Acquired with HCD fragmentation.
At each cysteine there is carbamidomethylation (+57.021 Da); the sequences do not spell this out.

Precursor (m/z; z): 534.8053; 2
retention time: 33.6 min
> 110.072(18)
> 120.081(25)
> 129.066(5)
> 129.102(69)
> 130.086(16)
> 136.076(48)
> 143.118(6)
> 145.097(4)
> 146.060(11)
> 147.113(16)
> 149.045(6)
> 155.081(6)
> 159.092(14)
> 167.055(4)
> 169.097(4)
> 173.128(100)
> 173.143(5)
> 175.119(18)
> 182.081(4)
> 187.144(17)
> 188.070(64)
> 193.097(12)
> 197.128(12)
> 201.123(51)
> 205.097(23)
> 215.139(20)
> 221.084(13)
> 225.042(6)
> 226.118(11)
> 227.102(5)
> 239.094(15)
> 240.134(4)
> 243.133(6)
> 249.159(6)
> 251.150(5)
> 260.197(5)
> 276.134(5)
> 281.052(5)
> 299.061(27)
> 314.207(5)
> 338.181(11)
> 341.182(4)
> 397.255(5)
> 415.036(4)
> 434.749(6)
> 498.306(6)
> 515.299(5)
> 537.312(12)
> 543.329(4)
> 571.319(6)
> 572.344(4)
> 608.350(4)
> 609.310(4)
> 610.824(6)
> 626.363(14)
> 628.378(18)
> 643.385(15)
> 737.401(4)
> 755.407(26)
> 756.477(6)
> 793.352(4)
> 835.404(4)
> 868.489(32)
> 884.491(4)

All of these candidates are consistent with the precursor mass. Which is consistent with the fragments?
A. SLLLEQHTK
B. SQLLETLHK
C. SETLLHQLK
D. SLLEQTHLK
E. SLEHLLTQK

Answer: D
b and y ion matches: 6 for A, 4 for B, 3 for C, 10 for D and 4 for E.

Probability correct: 99%
Assignments: 147.113 (y1+), 260.197 (y2+), 397.255 (y3+), 498.306 (y4+), 626.363 (y5+), 755.407 (y6+), 868.489 (y7+), 434.749 (y7++), 201.123 (b2+), 314.207 (b3+), 129.102 (y1-H2O+), 130.086 (y1-NH3+), 608.350 (y5-H2O+), 737.401 (y6-H2O+), 173.128 (a2+), 110.072 (imm H)